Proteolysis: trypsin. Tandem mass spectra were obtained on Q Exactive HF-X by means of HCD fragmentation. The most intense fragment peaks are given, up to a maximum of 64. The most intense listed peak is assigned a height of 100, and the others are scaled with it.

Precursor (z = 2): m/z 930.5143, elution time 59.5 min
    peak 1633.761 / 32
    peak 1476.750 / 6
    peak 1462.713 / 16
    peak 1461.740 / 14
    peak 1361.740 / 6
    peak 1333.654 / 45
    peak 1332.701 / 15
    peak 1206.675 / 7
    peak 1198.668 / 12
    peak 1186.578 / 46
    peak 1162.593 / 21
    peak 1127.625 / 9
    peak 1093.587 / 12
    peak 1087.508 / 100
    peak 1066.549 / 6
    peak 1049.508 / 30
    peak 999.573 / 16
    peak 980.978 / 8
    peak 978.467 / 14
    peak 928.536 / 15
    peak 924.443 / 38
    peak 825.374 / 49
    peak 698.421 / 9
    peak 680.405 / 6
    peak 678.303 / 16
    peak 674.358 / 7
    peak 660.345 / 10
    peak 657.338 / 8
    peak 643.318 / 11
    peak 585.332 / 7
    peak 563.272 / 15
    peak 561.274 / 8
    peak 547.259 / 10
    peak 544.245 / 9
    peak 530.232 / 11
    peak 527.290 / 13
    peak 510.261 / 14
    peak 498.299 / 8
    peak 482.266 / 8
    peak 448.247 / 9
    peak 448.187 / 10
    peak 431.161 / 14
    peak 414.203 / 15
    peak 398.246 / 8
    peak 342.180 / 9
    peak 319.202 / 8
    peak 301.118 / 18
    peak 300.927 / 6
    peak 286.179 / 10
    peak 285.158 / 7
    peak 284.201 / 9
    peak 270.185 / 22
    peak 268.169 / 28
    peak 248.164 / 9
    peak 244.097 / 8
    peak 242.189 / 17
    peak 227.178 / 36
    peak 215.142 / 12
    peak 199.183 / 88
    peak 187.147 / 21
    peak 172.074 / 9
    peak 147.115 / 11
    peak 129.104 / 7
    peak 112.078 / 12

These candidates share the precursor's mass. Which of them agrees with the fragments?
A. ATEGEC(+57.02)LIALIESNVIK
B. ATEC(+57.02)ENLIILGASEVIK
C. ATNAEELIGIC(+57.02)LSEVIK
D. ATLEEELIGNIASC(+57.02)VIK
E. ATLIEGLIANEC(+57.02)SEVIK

Candidate E: ATLIEGLIANEC(+57.02)SEVIK. Matches among the b and y ions: 1 for A, 1 for B, 1 for C, 2 for D and 9 for E.

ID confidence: 0.90
Fragment assignments: 129.10 y1-H2O, 147.12 y1, 242.19 y2-H2O, 268.17 b3-H2O, 286.18 b3, 585.33 b6, 680.41 b7-H2O, 698.42 b7, 978.47 y8, 1049.51 y9, 1162.59 y10, 1332.70 y12, 1461.74 y13